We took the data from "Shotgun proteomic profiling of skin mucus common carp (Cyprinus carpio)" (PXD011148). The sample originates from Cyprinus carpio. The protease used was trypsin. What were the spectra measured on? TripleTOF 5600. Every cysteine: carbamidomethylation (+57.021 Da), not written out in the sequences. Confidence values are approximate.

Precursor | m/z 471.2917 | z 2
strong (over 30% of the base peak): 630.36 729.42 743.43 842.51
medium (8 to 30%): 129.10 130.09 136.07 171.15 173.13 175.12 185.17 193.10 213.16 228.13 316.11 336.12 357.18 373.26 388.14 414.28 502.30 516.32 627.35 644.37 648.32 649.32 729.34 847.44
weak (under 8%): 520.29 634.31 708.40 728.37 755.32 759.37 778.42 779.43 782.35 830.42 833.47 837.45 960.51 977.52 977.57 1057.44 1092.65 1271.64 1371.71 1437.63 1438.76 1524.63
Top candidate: VLVQEVVR
Chance of being right: 99%
Mods: none
Precursor error: -1.8 ppm
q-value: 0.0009
Measured neutral mass: 940.569 Da
Assignments: [(175.12, "y1"), (373.26, "y3"), (502.30, "y4"), (630.36, "y5"), (729.42, "y6"), (842.51, "y7"), (213.16, "b2"), (185.17, "a2"), (357.18, "internal VQE")]